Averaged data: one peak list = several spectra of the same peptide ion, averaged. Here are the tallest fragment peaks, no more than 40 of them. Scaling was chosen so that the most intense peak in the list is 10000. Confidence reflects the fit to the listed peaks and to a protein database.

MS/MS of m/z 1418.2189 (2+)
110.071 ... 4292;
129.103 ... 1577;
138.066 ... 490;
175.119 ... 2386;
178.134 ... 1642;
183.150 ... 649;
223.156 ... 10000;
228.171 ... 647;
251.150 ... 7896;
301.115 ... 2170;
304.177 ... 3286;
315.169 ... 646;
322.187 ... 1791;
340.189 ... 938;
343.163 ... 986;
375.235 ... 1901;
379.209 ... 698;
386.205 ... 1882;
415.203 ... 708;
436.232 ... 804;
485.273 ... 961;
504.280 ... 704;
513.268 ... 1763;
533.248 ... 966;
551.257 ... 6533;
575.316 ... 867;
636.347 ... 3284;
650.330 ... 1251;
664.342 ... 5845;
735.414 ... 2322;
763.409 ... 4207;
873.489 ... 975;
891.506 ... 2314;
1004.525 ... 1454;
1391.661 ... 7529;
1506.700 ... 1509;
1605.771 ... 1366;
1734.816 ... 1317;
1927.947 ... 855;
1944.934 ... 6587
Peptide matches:
  HIAGGDLVKPIEVDGSNEMGQLAESLR	secure
Elemental formula: C120H199N35O42S
Calculated monoisotopic mass: 2834.4233 Da
Backbone bonds with an ion: 18 of 26
Protein match: Methyl-accepting chemotaxis protein I (tsr, P02942)
Labelled peaks: y1+ at 175.119, y3+ at 375.235, y4+ at 504.280, y5+ at 575.316, y8+ at 873.489, y9+ at 1004.525, y13+ at 1391.661, y14+ at 1506.700, y15+ at 1605.771, y16+ at 1734.816, y18+ at 1944.934, b2+ at 251.150, b3+ at 322.187, b4+ at 379.209, b5+ at 436.232, b6+ at 551.257, b7+ at 664.342, b8+ at 763.409, b9+ at 891.506, b3-H2O+ at 304.177, b6-H2O+ at 533.248, a2+ at 223.156, a7+ at 636.347, a8+ at 735.414, int(VK) at 228.171, int(AGGD) at 301.115, int(PIE) at 340.189, int(GGDL) at 343.163, imm H at 110.071

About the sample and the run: Species: Escherichia coli. Fragmentation was carried out by HCD.